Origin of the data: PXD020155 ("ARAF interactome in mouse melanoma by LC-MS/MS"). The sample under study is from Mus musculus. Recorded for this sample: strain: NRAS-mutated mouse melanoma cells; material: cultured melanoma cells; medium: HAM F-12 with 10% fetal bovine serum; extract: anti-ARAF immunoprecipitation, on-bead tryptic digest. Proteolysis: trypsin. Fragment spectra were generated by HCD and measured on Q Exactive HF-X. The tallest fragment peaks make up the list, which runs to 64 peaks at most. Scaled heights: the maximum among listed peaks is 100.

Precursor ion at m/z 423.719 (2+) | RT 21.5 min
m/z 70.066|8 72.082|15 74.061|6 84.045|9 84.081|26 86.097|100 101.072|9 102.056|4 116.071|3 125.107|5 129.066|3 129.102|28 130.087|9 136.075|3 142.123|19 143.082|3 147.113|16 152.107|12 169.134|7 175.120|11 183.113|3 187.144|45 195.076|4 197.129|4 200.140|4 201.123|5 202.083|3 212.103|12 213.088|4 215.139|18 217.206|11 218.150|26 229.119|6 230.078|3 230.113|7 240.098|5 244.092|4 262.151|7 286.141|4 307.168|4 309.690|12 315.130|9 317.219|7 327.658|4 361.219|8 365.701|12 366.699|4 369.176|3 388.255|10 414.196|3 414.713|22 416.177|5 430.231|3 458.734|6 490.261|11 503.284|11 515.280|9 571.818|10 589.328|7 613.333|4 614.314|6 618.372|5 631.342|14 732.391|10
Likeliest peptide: QEVEVSR
Reliability: 99%
Lower-ranked matches: none
Calculated mass: 845.4243 Da
Backbone bonds with an ion: 5 of 6
Protein match: Ubiquitin carboxyl-terminal hydrolase 10 (Usp10, P52479)
Protein's organism: Mus musculus
Observed mass: 845.423 Da
Order not shown by the fragments: Q1-E2
Interpreted peaks:
m/z 70.066|8[unassigned] 72.082|15[imm V] 74.061|6[unassigned] 84.045|9[imm E-H2O] 84.081|26[unassigned] 86.097|100[unassigned] 101.072|9[a_1+] 102.056|4[imm E] 116.071|3[unassigned] 125.107|5[unassigned] 129.066|3[unassigned] 129.102|28[unassigned] 130.087|9[unassigned] 136.075|3[unassigned] 142.123|19[unassigned] 143.082|3[unassigned] 147.113|16[unassigned] 152.107|12[unassigned] 169.134|7[unassigned] 175.120|11[y_1+] 183.113|3[unassigned] 187.144|45[unassigned] 195.076|4[unassigned] 197.129|4[unassigned] 200.140|4[unassigned] 201.123|5[unassigned] 202.083|3[unassigned] 212.103|12[unassigned] 213.088|4[unassigned] 215.139|18[unassigned] 217.206|11[unassigned] 218.150|26[unassigned] 229.119|6[unassigned] 230.078|3[unassigned] 230.113|7[a_2+] 240.098|5[b_2-H2O+] 244.092|4[unassigned] 262.151|7[y_2+] 286.141|4[unassigned] 307.168|4[unassigned] 309.690|12[unassigned] 315.130|9[unassigned] 317.219|7[unassigned] 327.658|4[unassigned] 361.219|8[y_3+] 365.701|12[unassigned] 366.699|4[unassigned] 369.176|3[unassigned] 388.255|10[unassigned] 414.196|3[unassigned] 414.713|22[parent-H2O++] 416.177|5[unassigned] 430.231|3[unassigned] 458.734|6[unassigned] 490.261|11[y_4+] 503.284|11[unassigned] 515.280|9[unassigned] 571.818|10[unassigned] 589.328|7[y_5+] 613.333|4[unassigned] 614.314|6[unassigned] 618.372|5[unassigned] 631.342|14[unassigned] 732.391|10[unassigned]
Another precursor seems to contribute: LTQDAVAK (2+, m/z 423.24): 147.113 [y_1+], 215.139 [b_2+], 218.150 [y_2+], 317.219 [y_3+], 388.255 [y_4+], 503.284 [y_5+], 631.342 [y_6+], 732.391 [y_7+]